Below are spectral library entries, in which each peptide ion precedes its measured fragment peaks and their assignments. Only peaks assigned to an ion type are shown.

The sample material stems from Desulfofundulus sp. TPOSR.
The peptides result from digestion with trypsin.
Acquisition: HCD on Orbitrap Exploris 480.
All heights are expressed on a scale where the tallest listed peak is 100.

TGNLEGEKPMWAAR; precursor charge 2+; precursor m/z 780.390
-----
175.12, 24 = y1
246.16, 21 = y2
273.12, 81 = b3
644.33, 20 = y11(2+)
701.34, 19 = y12(2+)
729.87, 18 = y13(2+)
731.36, 100 = y6
771.88, 20 = parent-NH3(2+)
859.47, 55 = y7
1045.54, 85 = y9
1174.57, 67 = y10
-----
P(correct): 0.99

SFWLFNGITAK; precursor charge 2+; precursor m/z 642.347
-----
120.08, 15 = imm F
129.10, 12 = y1-H2O
159.09, 100 = imm W
207.11, 71 = a2
235.11, 15 = b2
272.18, 24 = internal WL-CO
300.17, 10 = internal WL
319.20, 20 = y3
421.19, 20 = b3
489.31, 10 = y5
516.78, 11 = y9-NH3(2+)
603.35, 20 = y6
750.42, 86 = y7
863.50, 49 = y8
1049.58, 32 = y9
-----
P(correct): 0.99

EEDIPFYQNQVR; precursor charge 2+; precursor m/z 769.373
-----
102.06, 7 = a1
120.08, 11 = imm F
136.08, 14 = imm Y
175.12, 20 = y1
241.08, 10 = b2-H2O
356.11, 30 = b3-H2O
374.12, 19 = b3
526.27, 17 = y8(2+)
644.35, 8 = y5
807.42, 14 = y6
954.49, 8 = y7
1051.54, 100 = y8
-----
P(correct): 0.99

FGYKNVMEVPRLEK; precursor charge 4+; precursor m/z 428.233
-----
102.06, 4 = imm E
104.05, 12 = imm M
120.08, 100 = imm F
129.10, 29 = y1-H2O
130.09, 7 = y1-NH3
136.08, 9 = imm Y
147.11, 7 = y1
177.10, 3 = a2
186.12, 6 = internal NV-CO
205.10, 3 = b2
214.12, 4 = internal NV
233.10, 3 = internal ME-CO
261.09, 7 = internal ME
292.17, 3 = internal YK
321.70, 9 = y5(2+)
371.24, 7 = y6(2+)
435.76, 6 = y7(2+)
448.26, 5 = y11(3+)
463.23, 3 = internal GYKN
496.29, 3 = internal PRLE
501.28, 12 = y8(2+)
502.61, 3 = y12(3+)
521.62, 11 = y13(3+)
550.81, 4 = y9(2+)
599.32, 2 = y10-NH3(2+)
607.84, 7 = y10(2+)
610.30, 8 = b5
624.39, 4 = y5-H2O
625.37, 4 = y5-NH3
642.40, 43 = y5
671.88, 5 = y11(2+)
709.37, 6 = b6
741.47, 9 = y6
870.51, 11 = y7
1001.55, 7 = y8
-----
P(correct): 0.99

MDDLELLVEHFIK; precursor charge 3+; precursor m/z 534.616
-----
104.05, 100 = imm M
120.08, 24 = imm F
219.08, 28 = a2
362.10, 28 = b3
407.27, 24 = y3
544.33, 31 = y4
673.37, 36 = y5
772.44, 64 = y6
885.52, 45 = y7
998.61, 34 = y8
1127.66, 19 = y9
-----
P(correct): 0.99

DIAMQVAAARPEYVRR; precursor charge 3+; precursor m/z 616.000
-----
101.07, 5 = imm Q
104.05, 9 = imm M
157.13, 7 = internal IA-CO
175.12, 39 = y1
185.13, 6 = internal IA
201.12, 100 = a2
227.10, 5 = internal PE
229.12, 56 = b2
300.16, 41 = b3
331.14, 5 = internal AMQ
431.19, 5 = b4
516.28, 13 = y13(3+)
523.80, 6 = y8(2+)
539.96, 14 = y14(3+)
559.32, 13 = y9(2+)
585.83, 6 = y10-H2O(2+)
586.32, 11 = y10-NH3(2+)
594.84, 59 = y10(2+)
635.86, 9 = y11-NH3(2+)
644.37, 69 = y11(2+)
699.40, 6 = y12-H2O(2+)
699.89, 24 = y12-NH3(2+)
708.40, 74 = y12(2+)
764.91, 5 = y13-H2O(2+)
765.41, 11 = y13-NH3(2+)
773.92, 49 = y13(2+)
800.43, 8 = y14-H2O(2+)
800.93, 23 = y14-NH3(2+)
809.44, 93 = y14(2+)
819.46, 5 = y6
-----
P(correct): 0.99